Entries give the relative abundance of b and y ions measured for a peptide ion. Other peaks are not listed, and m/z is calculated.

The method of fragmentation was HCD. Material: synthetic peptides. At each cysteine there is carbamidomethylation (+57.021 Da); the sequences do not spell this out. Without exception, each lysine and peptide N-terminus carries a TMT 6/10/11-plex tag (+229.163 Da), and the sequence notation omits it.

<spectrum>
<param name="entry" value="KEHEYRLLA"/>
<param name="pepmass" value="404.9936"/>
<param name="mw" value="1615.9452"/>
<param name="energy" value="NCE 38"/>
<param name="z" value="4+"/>
<productMz>203.139 285.181 294.218 328.196 358.739 382.550 427.268 434.584 491.790 573.321 587.428 635.388 651.372 716.471 764.430 901.489</productMz>
<I>3 9 17 8 100 3 47 64 31 14 2 27 1 3 16 1</I>
<ann>"y2" "b3 3+" "b1 2+" "b4 3+" "b2 2+" "b5 3+" "b3 2+" "b6 3+" "b4 2+" "b5 2+" "b1" "y5" "b6 2+" "b2" "y6" "y7"</ann>
</spectrum>

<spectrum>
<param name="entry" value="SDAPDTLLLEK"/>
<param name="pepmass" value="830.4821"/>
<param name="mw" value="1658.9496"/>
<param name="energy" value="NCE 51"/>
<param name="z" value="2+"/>
<productMz>317.202 376.276 432.229 503.266 505.318 600.319 618.402 715.346 816.394 929.478</productMz>
<I>19 10 100 20 4 2 2 28 6 1</I>
<ann>"b1" "y1" "b2" "b3" "y2" "b4" "y3" "b5" "b6" "b7"</ann>
</spectrum>

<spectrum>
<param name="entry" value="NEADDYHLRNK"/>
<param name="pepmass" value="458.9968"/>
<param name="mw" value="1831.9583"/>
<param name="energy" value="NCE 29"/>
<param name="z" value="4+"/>
<productMz>299.526 323.714 344.213 353.880 376.276 380.256 392.223 430.565 448.556 448.785 454.244 473.256 486.571 490.319 530.317 537.738 544.293 587.830 645.344 659.320 680.862 774.347 937.410</productMz>
<I>23 11 22 82 5 48 36 14 6 100 30 86 6 5 54 6 18 51 90 22 8 44 6</I>
<ann>"y5 3+" "y3 2+" "b1" "y6 3+" "y1" "y4 2+" "y7 3+" "y8 3+" "b9 3+" "y5 2+" "y9 3+" "b2" "b10 3+" "y2" "y6 2+" "b7 2+" "b3" "y7 2+" "y8 2+" "b4" "y9 2+" "b5" "b6"</ann>
</spectrum>

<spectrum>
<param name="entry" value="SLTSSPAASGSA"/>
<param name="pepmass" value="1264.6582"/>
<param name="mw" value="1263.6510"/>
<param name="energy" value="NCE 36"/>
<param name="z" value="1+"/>
<productMz>177.087 234.108 317.202 321.140 392.178 430.286 531.334 560.267 618.366 647.299 705.398 802.451 873.488 944.525 1031.557 1088.578 1175.611</productMz>
<I>3 4 84 3 6 85 100 22 95 2 98 5 49 23 10 5 3</I>
<ann>"y2" "y3" "b1" "y4" "y5" "b2" "b3" "y7" "b4" "y8" "b5" "b6" "b7" "b8" "b9" "b10" "b11"</ann>
</spectrum>

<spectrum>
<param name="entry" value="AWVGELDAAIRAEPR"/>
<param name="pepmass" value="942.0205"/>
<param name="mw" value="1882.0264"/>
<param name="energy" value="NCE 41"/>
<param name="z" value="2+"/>
<productMz>175.119 272.172 301.207 401.214 442.259 472.251 487.287 586.355 643.377 706.398 772.419 791.920 806.438 812.474 883.511 885.503 998.538 1000.530 1071.567 1111.622 1142.604 1240.664 1255.688 1297.686</productMz>
<I>32 95 100 3 5 12 67 28 12 4 24 2 5 3 19 5 5 22 7 3 9 3 3 3</I>
<ann>"y1" "y2" "b1" "y3" "y8 2+" "y4" "b2" "b3" "b4" "b11 2+" "b5" "y14 2+" "b13 2+" "y7" "y8" "b6" "y9" "b7" "b8" "y10" "b9" "y11" "b10" "y12"</ann>
</spectrum>